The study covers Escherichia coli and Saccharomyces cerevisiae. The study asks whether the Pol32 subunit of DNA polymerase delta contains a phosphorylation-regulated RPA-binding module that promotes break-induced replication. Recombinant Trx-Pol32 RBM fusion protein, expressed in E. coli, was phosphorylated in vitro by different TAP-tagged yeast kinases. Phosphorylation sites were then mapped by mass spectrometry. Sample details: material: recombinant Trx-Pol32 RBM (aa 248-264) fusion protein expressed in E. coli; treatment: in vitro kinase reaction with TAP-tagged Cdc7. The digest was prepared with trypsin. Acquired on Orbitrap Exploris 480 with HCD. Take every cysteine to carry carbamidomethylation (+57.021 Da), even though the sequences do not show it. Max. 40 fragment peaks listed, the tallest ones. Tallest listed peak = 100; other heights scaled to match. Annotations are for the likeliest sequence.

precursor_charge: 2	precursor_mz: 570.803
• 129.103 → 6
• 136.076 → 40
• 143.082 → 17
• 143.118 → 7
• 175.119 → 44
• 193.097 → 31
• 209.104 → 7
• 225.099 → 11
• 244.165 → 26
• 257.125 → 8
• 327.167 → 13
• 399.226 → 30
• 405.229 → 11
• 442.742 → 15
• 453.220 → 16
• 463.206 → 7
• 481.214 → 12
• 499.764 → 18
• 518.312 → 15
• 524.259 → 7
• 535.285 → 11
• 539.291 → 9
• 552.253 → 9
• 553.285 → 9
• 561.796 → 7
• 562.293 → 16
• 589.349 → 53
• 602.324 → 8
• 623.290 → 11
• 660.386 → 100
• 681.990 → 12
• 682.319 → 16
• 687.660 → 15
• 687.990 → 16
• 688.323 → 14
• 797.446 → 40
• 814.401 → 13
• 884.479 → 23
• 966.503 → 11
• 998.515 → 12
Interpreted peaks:
ion	m/z
y(1) +R	175.119
y(3) +MV	405.229
y(4) +I	518.312
y(5) +A	589.349
y(6) +A	660.386
y(7) +H	797.446
y(7)^2+	399.226
y(8) +S	884.479
y(8)^2+	442.742
y(9) +N	998.515
y(9)^2+	499.764
y(10)^2+ +A	535.285
b(2) +AA	143.082
b(3) +N	257.125
b(5) +SH	481.214
b(6) +A	552.253
b(7) +A	623.290
b(5)-H2O	463.206
a(5)	453.220
a(6)	524.259
precursor-H2O^2+	561.796
precursor-NH3^2+	562.293
internal-HA	209.104
internal-SH	225.099
Sequences that fit: {"AANSHAAIMVR": "99%"}
Modified residues: none
Molecular formula: C47H81N17O14S
Calculated mass: 1139.5870 Da
Matched intensity: 67%
Bonds covered: 9 of 10
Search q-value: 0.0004
From protein: Phosphoenolpyruvate-dependent phosphotransferase system (ptsP, P37177)
Location: 352-362
Organism: Escherichia coli
Specificity: one end was not made by the enzyme